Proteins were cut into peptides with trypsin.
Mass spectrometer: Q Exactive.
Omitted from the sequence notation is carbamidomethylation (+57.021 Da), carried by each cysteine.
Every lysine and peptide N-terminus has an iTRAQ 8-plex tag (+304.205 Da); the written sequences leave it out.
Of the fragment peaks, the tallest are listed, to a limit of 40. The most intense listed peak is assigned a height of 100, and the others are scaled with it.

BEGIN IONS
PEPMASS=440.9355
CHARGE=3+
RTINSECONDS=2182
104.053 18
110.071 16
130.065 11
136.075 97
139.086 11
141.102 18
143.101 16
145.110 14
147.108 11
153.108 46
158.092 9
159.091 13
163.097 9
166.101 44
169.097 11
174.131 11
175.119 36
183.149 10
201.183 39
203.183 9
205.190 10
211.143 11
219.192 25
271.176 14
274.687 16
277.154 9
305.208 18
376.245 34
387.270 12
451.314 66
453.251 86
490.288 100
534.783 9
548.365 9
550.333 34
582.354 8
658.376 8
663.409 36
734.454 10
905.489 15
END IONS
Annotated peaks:
175.119: y1
387.270: y3
550.333: y4
663.409: y5
734.454: y6
376.245: b1
490.288: b2
658.376: b4
158.092: y1-NH3
271.176: y2-NH3
136.075: imm. Y
305.208: intact tag
Ranking:
#1 ANPALYVLR - high
Mods: only the fixed ones
Formula: C54[13C]7H101N16[15N]O15
Calculated monoisotopic mass: 1319.7868 Da
Precursor mass error: -1.6 ppm
Intensity explained: 42%
Bond coverage: 7 of 8
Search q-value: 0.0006